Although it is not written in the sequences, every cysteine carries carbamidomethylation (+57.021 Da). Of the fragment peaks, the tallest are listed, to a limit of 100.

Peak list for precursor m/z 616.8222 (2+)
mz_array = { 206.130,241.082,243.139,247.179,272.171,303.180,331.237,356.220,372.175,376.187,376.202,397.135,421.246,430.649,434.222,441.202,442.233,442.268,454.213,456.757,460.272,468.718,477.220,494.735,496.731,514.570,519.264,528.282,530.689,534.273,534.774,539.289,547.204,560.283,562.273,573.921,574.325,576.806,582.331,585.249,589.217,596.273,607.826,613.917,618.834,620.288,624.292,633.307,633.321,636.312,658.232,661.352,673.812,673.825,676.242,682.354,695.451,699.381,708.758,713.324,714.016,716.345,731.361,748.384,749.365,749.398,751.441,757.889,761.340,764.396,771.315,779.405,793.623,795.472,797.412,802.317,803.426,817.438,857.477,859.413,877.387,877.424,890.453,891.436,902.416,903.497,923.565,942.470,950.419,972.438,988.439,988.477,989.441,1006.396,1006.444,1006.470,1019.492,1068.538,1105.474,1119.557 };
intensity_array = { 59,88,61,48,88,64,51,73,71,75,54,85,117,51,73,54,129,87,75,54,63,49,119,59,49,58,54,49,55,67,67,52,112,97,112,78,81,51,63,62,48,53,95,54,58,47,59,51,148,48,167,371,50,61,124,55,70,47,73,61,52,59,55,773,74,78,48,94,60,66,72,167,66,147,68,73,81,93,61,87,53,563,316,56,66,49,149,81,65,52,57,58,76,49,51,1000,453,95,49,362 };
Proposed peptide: ILEESSNEIAK
ID confidence: high
Close rivals: ILEESSNELAK, very low
Mods: none | Formula: C52H89N13O21 | Monoisotopic mass: 1231.6296 Da | Precursor mass error: +0.2 ppm | Matched intensity: 39% | Measured neutral mass: 1231.630 Da
Fragment ions (top candidate):
y3 331.237
b3 356.220
y4-H2O 442.268
y4 460.272
y9-H2O++ 494.735
y10++ 560.283
y5 574.325
precursor-H2O++ 607.826
y6 661.352
y7-NH3 731.361
y7 748.384
y8-H2O 859.413
y8 877.424
b8 902.416
y9-H2O 988.477
y9-NH3 989.441
y9 1006.470
b10-H2O 1068.538
y10 1119.557

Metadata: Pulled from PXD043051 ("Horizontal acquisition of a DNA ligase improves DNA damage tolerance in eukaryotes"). The sample is from Adineta vaga. The sample: material: whole animal soluble protein extract. Protein cleavage by trypsin. Instrument used: timsTOF Pro.